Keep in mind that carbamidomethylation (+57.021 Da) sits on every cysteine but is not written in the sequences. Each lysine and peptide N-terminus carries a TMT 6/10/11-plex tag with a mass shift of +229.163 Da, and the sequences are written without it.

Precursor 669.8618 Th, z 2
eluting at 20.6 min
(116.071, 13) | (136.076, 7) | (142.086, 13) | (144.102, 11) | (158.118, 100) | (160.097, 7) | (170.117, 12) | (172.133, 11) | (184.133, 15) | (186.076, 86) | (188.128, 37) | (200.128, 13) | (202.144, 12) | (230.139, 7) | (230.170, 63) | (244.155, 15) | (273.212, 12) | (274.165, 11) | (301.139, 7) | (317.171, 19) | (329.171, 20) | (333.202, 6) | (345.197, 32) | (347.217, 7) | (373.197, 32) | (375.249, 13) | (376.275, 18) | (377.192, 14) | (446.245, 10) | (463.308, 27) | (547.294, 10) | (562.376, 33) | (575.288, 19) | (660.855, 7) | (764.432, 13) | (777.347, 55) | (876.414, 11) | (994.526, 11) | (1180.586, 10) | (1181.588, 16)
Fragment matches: 376.275 y1, 463.308 y2, 562.376 y3, 764.432 y5, 994.526 y7, 345.197 b1, 446.245 b2, 575.288 b3, 777.347 b5, 876.414 b6, 547.294 a3, 660.855 precursor-H2O^2, 230.170 whole tag
Hits:
  DTESDVSK [secure]
Mods: only the fixed ones
Formula: C50[13C]8H97N11[15N]2O22
Theoretical neutral mass: 1337.7080 Da
Error: +0.8 ppm
Matched intensity: 37%
Bonds covered: 6 of 7
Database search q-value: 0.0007

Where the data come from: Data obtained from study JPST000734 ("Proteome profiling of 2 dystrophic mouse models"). Sample: Mus musculus. Recorded for this sample: strain: C57BL/6 background; material: tibialis anterior muscle; health: mixed: healthy and Duchenne muscular dystrophy models; time: 80 weeks of age; multiplexed genotypes: wild type, mdx, mdx52 (3 mice each); fraction: IEF fraction 14. Proteins were subjected to digestion with trypsin. Fragment spectra were generated by HCD and measured on Q Exactive.